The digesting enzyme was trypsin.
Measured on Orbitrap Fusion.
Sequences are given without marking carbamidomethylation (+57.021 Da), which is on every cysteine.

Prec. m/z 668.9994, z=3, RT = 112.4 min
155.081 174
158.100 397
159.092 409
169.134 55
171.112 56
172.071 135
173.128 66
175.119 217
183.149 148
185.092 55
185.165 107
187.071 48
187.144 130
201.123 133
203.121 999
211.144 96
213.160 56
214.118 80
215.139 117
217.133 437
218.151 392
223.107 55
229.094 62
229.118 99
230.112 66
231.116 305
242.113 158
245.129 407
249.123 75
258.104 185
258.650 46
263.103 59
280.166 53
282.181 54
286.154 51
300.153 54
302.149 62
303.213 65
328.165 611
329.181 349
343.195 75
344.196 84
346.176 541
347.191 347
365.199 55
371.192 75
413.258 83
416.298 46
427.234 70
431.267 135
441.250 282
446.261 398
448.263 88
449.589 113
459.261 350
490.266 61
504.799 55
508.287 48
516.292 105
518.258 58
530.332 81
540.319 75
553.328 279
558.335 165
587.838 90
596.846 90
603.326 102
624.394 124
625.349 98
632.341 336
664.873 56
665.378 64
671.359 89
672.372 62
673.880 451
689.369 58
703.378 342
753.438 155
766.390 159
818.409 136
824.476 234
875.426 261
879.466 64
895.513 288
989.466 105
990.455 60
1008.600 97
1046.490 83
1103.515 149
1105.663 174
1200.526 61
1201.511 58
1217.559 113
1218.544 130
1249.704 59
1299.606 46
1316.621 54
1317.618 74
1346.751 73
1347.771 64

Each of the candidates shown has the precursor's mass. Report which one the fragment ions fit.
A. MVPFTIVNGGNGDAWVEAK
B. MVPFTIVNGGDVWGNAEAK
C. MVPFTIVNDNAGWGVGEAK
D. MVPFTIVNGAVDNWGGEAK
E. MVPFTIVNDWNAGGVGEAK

Candidate A.

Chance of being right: 0.99
Identified fragments: 159.092 W immonium; 201.123 y2-NH3; 203.121 a2; 218.151 y2; 229.094 int(NGG); 231.116 b2; 300.153 int(VEA); 328.165 b3; 329.181 y3-H2O; 344.196 int(VPF); 346.176 int(PFT); 347.191 y3; 446.261 y4; 459.261 int(PFTI); 632.341 y5; 671.359 b6-H2O; 672.372 int(PFTIVN); 689.369 b6; 703.378 y6; 818.409 y7; 875.426 y8; 989.466 y9; 1046.490 y10; 1103.515 y11; 1200.526 y12-NH3; 1217.559 y12; 1299.606 y13-NH3; 1316.621 y13; 1317.618 y13 iso1
Probably mixed in: AADLFTQFDASYPGSPLAAEAHLKR (4+), giving 175.119 y1; 303.213 y2; 371.192 b4; 416.298 y3; 518.258 b5; 624.394 y5; 753.438 y6; 824.476 y7; 895.513 y8; 1008.600 y9; 1249.704 y12; 1346.751 y13